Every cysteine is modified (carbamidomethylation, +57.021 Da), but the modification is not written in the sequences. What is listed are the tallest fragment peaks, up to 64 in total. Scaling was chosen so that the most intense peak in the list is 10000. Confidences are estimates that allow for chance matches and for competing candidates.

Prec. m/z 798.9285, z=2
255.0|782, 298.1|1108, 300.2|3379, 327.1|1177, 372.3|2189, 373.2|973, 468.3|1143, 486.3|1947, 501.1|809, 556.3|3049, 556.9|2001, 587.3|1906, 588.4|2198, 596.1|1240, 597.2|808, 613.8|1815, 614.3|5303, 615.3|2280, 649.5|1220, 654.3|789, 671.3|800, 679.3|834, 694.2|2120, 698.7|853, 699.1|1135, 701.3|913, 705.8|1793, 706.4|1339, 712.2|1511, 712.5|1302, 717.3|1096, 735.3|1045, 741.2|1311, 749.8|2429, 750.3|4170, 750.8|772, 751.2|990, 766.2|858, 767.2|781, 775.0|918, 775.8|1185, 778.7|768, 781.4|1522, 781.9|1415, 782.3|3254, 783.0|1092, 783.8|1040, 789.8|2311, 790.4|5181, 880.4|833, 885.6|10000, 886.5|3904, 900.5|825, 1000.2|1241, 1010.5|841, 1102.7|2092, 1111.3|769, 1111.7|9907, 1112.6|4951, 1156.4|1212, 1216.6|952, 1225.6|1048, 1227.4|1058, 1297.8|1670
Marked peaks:
m/z 1111.7: y10
m/z 614.3: y11(2+)
m/z 790.4: precursor-H2O(2+)
m/z 1112.6: y10 M+1
m/z 750.3: b8-H2O
m/z 300.2: b3
m/z 556.3: y10(2+)
m/z 372.3: y3
m/z 486.3: b5
m/z 587.3: y5
m/z 1297.8: y12
m/z 649.5: y12(2+)
m/z 468.3: b5-H2O
m/z 1225.6: b12
m/z 1010.5: b10
m/z 654.3: b7
Candidate: SVLADPANLESKPQK
Certainty: 0.90
Alternatives: none
Modified residues: none; Precursor mass error: -5.9 ppm; Explained intensity: 40%; Cleavages seen: 6 of 14; Protein's organism: Prymnesium parvum; Neutral mass: 1595.842 Da

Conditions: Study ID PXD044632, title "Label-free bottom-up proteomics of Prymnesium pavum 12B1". Sample species: Prymnesium parvum. Conditions of this sample: strain: 12B1; material: lyophilized cell pellet; extract: tryptic peptides (urea/SDS lysate). Digestion: trypsin. These are CID spectra acquired on Orbitrap Fusion. The fragment scans are low resolution (about ±0.5 m/z).